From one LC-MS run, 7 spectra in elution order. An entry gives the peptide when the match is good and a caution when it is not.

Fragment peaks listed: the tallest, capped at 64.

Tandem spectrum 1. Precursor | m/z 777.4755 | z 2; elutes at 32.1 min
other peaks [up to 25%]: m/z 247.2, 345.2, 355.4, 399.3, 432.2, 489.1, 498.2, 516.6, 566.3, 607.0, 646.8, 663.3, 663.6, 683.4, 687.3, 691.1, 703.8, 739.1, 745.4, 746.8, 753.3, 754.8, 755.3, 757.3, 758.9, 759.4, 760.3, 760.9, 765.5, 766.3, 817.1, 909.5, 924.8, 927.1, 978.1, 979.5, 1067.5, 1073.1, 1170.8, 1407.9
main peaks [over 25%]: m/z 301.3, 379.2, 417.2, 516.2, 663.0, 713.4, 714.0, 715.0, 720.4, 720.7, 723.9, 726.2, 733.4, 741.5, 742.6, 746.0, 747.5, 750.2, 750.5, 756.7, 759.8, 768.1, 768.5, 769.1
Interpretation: ANQAVNDKLLVLKK
Chance of being right: 0.90
Modifications: none
Explained intensity: 9%
Bond coverage: 2 of 13
Annotation: 713.4 = b7+ or y6+; 768.5 = precursor-H2O++; 1067.5 = b10+; 1407.9 = b13+

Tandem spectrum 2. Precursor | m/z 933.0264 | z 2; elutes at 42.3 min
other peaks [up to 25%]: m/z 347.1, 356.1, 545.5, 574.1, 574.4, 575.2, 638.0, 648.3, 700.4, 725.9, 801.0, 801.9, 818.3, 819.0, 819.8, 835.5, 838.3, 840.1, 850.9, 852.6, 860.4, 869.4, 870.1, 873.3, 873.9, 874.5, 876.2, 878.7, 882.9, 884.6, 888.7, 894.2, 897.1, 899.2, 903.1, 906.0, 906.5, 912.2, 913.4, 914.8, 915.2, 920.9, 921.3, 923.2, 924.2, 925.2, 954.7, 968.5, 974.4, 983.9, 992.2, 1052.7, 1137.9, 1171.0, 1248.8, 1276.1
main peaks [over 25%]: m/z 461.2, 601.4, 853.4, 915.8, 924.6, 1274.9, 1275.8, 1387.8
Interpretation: QHVIIPNHILVPEAER
Chance of being right: 0.90
Modifications: none
Explained intensity: 26%
Bond coverage: 6 of 15
Annotation: 461.2 = b4-NH3+; 574.4 = b5-NH3+; 601.4 = y5+; 638.0 = y11++; 700.4 = y6+; 869.4 = y15++; 924.2 = precursor-H2O++; 1052.7 = b9+; 1274.9 = y11+; 1275.8 = y11+ 13C; 1387.8 = y12+

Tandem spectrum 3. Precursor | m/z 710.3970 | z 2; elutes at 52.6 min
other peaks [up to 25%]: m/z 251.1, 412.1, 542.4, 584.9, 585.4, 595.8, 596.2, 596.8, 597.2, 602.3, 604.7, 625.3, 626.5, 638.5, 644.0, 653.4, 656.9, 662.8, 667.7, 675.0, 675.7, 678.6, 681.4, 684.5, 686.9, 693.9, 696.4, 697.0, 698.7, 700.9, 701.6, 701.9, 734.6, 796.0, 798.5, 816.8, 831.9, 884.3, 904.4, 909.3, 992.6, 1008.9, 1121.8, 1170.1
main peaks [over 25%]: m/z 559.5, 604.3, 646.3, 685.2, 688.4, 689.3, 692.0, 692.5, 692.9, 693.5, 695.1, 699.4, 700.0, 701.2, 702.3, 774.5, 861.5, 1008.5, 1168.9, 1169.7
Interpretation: LGQLFSGLPSSSVK
Chance of being right: 0.99
Modifications: none
Explained intensity: 23%
Bond coverage: 5 of 13
Annotation: 412.1 = b4+; 559.5 = b5+; 604.3 = y6+; 625.3 = y12++; 646.3 = b6+; 701.2 = precursor-H2O++; 702.3 = precursor-NH3++; 774.5 = y8+; 798.5 = b8-H2O+; 861.5 = y9+; 1008.5 = y10+

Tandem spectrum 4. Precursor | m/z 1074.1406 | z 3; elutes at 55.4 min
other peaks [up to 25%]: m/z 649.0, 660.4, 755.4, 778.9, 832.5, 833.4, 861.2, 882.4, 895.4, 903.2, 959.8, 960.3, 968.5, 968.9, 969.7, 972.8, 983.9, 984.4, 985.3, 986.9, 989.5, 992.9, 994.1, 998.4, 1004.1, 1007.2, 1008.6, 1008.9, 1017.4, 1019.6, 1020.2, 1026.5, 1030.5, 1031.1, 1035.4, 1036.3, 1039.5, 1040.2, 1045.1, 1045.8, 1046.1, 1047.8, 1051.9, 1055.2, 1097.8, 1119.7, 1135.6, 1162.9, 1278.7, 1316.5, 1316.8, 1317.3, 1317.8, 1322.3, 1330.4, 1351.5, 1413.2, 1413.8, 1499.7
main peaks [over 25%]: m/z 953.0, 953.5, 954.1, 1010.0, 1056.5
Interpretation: M[+15.9949]SYSPQTGDGYLPSGPPPPSGYANAMYEGGR
Chance of being right: 0.60
Annotation: 832.5 = y16++; 861.2 = y17++; 953.0 = y19++; 968.5 = y9+; 1040.2 = b10+; 1119.7 = y22++; 1316.5 = b12+

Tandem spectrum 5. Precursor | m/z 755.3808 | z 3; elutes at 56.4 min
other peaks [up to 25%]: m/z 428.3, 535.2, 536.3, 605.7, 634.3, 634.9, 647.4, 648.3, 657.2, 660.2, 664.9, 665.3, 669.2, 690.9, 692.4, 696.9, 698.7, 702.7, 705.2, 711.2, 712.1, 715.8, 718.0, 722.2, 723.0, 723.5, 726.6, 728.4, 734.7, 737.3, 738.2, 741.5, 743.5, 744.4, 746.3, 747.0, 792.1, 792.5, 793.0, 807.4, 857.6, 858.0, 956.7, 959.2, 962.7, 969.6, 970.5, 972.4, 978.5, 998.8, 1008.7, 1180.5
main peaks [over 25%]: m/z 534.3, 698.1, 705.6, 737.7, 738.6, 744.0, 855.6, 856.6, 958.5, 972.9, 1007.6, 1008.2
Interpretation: SYADNMSDIGKINPDAALAIGK
Chance of being right: 0.90
Modifications: none
Explained intensity: 19%
Bond coverage: 6 of 21
Annotation: 634.3 = y13++; 690.9 = y14++; 705.6 = b13++; 792.1 = y16++; 855.6 = y9+; 856.6 = y9+ 13C; 969.6 = y10+; 1007.6 = y20++

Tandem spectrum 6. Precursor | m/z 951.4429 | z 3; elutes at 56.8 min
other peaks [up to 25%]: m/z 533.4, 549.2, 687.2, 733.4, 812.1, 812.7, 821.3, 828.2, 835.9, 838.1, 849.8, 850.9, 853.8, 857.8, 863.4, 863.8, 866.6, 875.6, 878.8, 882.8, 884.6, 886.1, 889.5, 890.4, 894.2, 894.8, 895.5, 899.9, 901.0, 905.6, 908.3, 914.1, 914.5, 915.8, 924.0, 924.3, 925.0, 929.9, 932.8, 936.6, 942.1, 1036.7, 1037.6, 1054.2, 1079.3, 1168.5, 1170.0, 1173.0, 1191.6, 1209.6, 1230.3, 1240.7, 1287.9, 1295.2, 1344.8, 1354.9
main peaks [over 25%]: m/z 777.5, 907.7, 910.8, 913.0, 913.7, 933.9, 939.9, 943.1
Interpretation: YTENGMSEDLAYKNTVEC[+57.0215]ITGTISR
Chance of being right: 0.90
Modifications: carbamidomethylation on C18
Explained intensity: 18%
Bond coverage: 7 of 24
Taxon: Arabidopsis thaliana
Annotation: 533.4 = y5+; 821.3 = y14++; 889.5 = y8-H2O+; 913.7 = y16++; 1036.7 = y9+; 1079.3 = y19++; 1173.0 = y21++; 1230.3 = y22++

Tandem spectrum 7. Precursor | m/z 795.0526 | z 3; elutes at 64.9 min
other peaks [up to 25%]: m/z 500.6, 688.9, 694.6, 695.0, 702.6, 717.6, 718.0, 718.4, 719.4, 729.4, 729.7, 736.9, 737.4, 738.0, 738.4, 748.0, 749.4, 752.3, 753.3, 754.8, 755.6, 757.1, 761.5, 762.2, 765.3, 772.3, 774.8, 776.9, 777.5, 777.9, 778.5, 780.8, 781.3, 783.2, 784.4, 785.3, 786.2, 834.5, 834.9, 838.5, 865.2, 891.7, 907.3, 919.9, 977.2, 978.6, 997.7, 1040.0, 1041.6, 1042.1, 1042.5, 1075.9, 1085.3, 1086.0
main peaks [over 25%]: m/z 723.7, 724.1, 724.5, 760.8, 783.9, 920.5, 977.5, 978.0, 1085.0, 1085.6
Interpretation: DVSQDGNFGLDIFVC[+57.0215]GDQIRK
Chance of being right: 0.90
Modifications: carbamidomethylation on C15
Explained intensity: 22%
Bond coverage: 5 of 20
Annotation: 723.7 = y19+++ or y12-H2O++; 760.8 = y13++; 834.5 = y14++ or b15++; 891.7 = y15++; 919.9 = y16++; 977.5 = y17++; 1085.0 = y19++

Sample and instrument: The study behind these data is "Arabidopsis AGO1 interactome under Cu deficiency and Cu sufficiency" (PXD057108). In terms of species, the sample is from Arabidopsis thaliana. Experimental condition: strain: Col-0; material: seedlings; time: 12 days growth; extract: Strep-Tactin affinity purification of TST-AGO1 complexes. Digestion of the proteins employed trypsin. Recorded with CID fragmentation (instrument: Orbitrap Fusion). Low-resolution MS/MS; allow 0.5 m/z on fragment masses.